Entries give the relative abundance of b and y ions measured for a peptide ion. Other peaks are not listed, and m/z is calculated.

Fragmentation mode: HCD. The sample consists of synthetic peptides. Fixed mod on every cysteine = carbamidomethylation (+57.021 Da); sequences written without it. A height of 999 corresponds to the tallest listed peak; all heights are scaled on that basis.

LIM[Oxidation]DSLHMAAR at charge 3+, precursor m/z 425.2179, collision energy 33
- 585.293/999 [y5]
- 448.234/969 [y4]
- 293.150/669 [y5++]
- 524.239/629 [y9++]
- 175.119/490 [y1]
- 317.193/440 [y3]
- 785.409/320 [y7]
- 900.436/310 [y8]
- 393.208/290 [y7++]
- 698.377/280 [y6]
- 450.721/260 [y8++]
- 227.175/170 [b2]
- 246.156/140 [y2]
- 580.781/120 [y10++]
- 349.692/90 [y6++]
- 479.230/60 [b8++]
- 374.211/30 [b3]
- 1047.471/20 [y9]

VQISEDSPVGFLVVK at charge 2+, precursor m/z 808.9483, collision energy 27
- 228.134/999 [b2]
- 1276.678/659 [y12]
- 1389.762/599 [y13]
- 858.545/260 [y8]
- 1060.604/230 [y10]
- 945.577/210 [y9]
- 341.218/200 [b3]
- 1189.646/170 [y11]
- 662.424/100 [y6]
- 458.334/90 [y4]
- 246.181/80 [y2]
- 345.250/50 [y3]
- 695.385/50 [y13++]
- 147.113/40 [y1]
- 428.250/40 [b4]
- 1371.715/40 [b13]
- 672.320/30 [b6]
- 759.414/30 [y14++]
- 557.293/20 [b5]
- 605.402/20 [y5]
- 1159.563/20 [b11]
- 1272.647/20 [b12]
- 761.492/10 [y7]

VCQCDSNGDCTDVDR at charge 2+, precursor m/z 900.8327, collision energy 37
- 765.320/999 [y6]
- 175.119/929 [y1]
- 1138.443/919 [y10]
- 389.214/829 [y3]
- 937.368/809 [y8]
- 260.106/659 [b2]
- 1253.470/539 [y11]
- 1413.500/539 [y12]
- 1051.411/380 [y9]
- 290.146/360 [y2]
- 504.241/350 [y4]
- 605.289/290 [y5]
- 880.346/250 [y7]
- 388.165/140 [b3]
- 1541.559/120 [y13]

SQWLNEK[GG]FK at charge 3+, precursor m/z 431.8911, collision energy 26
- 216.098/999 [b2]
- 779.405/769 [y5]
- 294.181/679 [y2]
- 536.319/450 [y3]
- 665.362/390 [y4]
- 402.177/370 [b3]
- 147.113/310 [y1]
- 892.489/250 [y6]
- 539.788/230 [y7++]
- 515.261/120 [b4]
- 390.206/90 [y5++]
- 446.748/70 [y6++]
- 758.347/60 [b6]
- 629.304/50 [b5]
- 333.184/40 [y4++]

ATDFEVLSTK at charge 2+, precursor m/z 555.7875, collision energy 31
- 938.483/999 [y8]
- 676.388/629 [y6]
- 823.456/619 [y7]
- 335.193/400 [y3]
- 173.092/370 [b2]
- 547.345/370 [y5]
- 448.277/350 [y4]
- 288.119/210 [b3]
- 248.160/100 [y2]
- 147.113/90 [y1]
- 520.269/80 [y9++]
- 1039.531/50 [y9]
- 412.232/40 [y7++]
- 435.187/30 [b4]
- 564.230/10 [b5]

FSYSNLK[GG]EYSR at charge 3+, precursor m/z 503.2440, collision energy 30
- 554.257/999 [y4]
- 796.395/470 [y5]
- 425.214/410 [y3]
- 235.108/190 [b2]
- 1110.554/180 [y8]
- 262.151/170 [y2]
- 455.243/170 [y6++]
- 909.479/160 [y6]
- 555.781/140 [y8++]
- 637.312/130 [y9++]
- 175.119/120 [y1]
- 1023.522/120 [y7]
- 398.701/100 [y5++]
- 680.828/90 [y10++]
- 512.265/60 [y7++]
- 712.330/50 [b6]

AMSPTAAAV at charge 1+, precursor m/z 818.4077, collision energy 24
- 701.329/999 [b8]
- 630.292/959 [b7]
- 529.298/799 [y6]
- 559.254/440 [b6]
- 616.330/350 [y7]
- 488.217/80 [b5]
- 290.117/20 [b3]
- 387.170/20 [b4]
- 331.198/10 [y4]